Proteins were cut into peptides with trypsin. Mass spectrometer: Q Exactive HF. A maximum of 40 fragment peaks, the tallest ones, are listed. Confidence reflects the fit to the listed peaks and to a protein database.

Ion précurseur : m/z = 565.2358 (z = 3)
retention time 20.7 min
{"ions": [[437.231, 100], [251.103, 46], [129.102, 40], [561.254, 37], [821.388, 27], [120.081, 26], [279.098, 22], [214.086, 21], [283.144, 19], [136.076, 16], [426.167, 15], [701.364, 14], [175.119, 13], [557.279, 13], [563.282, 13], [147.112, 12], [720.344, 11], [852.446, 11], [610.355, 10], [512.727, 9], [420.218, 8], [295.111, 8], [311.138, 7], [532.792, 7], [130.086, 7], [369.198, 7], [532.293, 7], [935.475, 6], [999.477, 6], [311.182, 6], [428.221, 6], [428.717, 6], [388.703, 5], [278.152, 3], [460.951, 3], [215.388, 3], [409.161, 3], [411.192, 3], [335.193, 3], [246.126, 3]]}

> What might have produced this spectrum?
DYFM(ox)PC(triox)PGRGHGHR (strong, 90%)

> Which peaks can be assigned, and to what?
120.081 -> imm. F, 136.076 -> imm. Y, 175.119 -> y1, 251.103 -> a2, 279.098 -> b2, 283.144 -> internal YF-CO, 295.111 -> internal FM(ox), 311.138 -> internal YF, 311.182 -> internal PGR, 369.198 -> y3, 388.703 -> y7++, 426.167 -> b3, 428.717 -> y8-NH3++, 437.231 -> y8++, 512.727 -> y9++, 561.254 -> y10++, 563.282 -> y5